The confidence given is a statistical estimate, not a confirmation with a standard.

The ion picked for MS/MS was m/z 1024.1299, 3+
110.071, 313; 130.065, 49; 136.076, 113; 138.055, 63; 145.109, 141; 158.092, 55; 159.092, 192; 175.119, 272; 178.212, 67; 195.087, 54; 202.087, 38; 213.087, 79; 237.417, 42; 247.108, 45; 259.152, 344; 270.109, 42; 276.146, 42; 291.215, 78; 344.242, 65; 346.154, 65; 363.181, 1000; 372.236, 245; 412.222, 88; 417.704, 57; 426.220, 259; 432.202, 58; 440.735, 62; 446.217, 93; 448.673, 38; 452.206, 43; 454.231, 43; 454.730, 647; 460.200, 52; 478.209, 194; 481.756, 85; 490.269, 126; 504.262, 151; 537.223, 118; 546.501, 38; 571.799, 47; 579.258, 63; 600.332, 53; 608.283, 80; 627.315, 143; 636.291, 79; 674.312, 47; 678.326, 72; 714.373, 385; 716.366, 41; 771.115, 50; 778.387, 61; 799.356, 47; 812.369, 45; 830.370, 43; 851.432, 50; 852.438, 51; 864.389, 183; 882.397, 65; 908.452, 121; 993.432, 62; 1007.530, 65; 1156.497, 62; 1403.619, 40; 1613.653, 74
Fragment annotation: 110.071: imm(H) | 136.076: imm(Y) | 145.109: tag ion | 158.092: y1-NH3 | 159.092: imm(W) | 175.119: y1 | 195.087: internal HG | 213.087: internal PD | 259.152: b1 | 270.109: internal PDG | 344.242: a2 | 346.154: y3-NH3 | 363.181: y3 | 372.236: b2 | 417.704: b6-NH3++ | 426.220: b6++ | 446.217: b7-NH3++ | 454.730: b7++ | 460.200: y4-H2O | 478.209: y4 | 504.262: b8++ | 537.223: internal PMNHG | 579.258: y5 | 600.332: b4 | 627.315: b10-H2O++ | 636.291: internal PMNHGV | 678.326: y6 | 714.373: b5 | 851.432: b6 | 852.438: b6 M+1 | 864.389: y8 | 908.452: b7 | 993.432: y9 | 1007.530: b8 | 1156.497: y10
Likeliest peptide: [+144.1021]-NIPMNHGVYTWPDGSTYEGEVTN[+0.9840]GMR [firm, 99%]
Modifications: an iTRAQ 4-plex tag on the N-terminus and deamidation on N23
Elemental formula: C130[13C]3H196N35[15N]O44S2
Error: -1.3 ppm
Backbone bonds with an ion: 15 of 25
From protein: Radial spoke head 10 homolog B (Rsph10b, E9PYQ0)
Location: 139-164

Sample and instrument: Organism of origin: Mus musculus. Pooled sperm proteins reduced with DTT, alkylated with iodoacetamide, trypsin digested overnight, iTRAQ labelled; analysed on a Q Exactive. Experimental condition: material: sperm; itraq mix: Cmtm4 knockout and wild type. Enzyme: trypsin. The data come from Q Exactive.